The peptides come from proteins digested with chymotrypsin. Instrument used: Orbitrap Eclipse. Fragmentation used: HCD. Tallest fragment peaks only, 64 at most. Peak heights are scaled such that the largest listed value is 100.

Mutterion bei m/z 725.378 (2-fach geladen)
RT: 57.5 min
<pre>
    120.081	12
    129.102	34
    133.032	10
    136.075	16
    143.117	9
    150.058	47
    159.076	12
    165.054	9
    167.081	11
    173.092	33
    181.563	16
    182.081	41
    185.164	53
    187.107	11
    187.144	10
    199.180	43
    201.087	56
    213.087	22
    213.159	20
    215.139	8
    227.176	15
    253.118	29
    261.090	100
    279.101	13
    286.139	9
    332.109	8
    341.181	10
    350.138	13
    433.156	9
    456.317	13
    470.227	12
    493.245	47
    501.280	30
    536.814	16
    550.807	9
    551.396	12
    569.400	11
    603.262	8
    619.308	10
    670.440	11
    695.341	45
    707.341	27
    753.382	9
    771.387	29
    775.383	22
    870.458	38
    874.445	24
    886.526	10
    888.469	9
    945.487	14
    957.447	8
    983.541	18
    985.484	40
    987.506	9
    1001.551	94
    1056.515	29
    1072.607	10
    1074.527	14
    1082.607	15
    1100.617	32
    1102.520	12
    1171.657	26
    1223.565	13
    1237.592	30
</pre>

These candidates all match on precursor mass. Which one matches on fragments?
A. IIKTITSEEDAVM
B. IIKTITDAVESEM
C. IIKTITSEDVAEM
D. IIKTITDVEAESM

IIKTITSEDVAEM, candidate C.

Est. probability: 0.99
Ions assigned:
mz,ion
150.058,y1
279.101,y2
350.138,y3
227.176,b2
456.317,b4
569.400,b5
670.440,b6
886.526,b8
1001.551,b9
501.280,b9²⁺
1100.617,b10
550.807,b10²⁺
1171.657,b11
261.090,y2-H2O
551.396,b5-H2O
983.541,b9-H2O
1082.607,b10-H2O
199.180,a2
286.139,int(DVA)
332.109,int(SED)
433.156,int(TSED)